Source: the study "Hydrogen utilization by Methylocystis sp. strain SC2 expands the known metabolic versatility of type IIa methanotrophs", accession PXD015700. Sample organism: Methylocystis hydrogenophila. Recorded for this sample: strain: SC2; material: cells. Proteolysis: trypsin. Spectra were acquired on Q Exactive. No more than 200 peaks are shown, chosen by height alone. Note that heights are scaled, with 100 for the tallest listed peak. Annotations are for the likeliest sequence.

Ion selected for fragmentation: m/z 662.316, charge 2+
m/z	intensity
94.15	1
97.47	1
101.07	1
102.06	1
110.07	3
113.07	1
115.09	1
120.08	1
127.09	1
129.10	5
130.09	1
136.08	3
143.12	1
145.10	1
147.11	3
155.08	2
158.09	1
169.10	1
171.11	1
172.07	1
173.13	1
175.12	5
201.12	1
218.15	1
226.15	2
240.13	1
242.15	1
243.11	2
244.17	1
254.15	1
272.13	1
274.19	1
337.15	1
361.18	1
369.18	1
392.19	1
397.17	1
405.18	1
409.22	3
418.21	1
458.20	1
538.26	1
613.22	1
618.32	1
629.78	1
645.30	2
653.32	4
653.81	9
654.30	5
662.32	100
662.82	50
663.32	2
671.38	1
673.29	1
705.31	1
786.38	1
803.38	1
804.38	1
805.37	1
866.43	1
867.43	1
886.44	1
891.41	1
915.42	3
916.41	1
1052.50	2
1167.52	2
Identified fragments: 175.12: y1 +R | 409.22: y3 +FS | 538.26: y4 +E | 866.43: y8 | 1052.50: y10 +GE | 1167.52: y11 +D | 272.13: b2 +RD | 458.20: b4 +GE | 673.29: b7 +GSA | 337.15: b7^2 | 786.38: b8 +I | 915.42: b9 +E | 158.09: y1-NH3 | 392.19: y3-NH3 | 653.32: p-H2O^2 | 653.81: p-NH3^2 | 662.32: p^2 | 102.06: imm. E | 120.08: imm. F | 654.30: p-NH3^2 isotope | 662.82: p^2 isotope | 663.32: p^2 2nd isotope | 867.43: y8 isotope
First choice: RDGEGSAIEFSR
Match probability: 0.99
PTMs: none; Formula: C54H86N18O21; Matched intensity: 81%; Bonds covered: 7 of 11; Observed mass: 1322.617 Da; Order taken from the database: G3-E4, G5-A7, F10-S11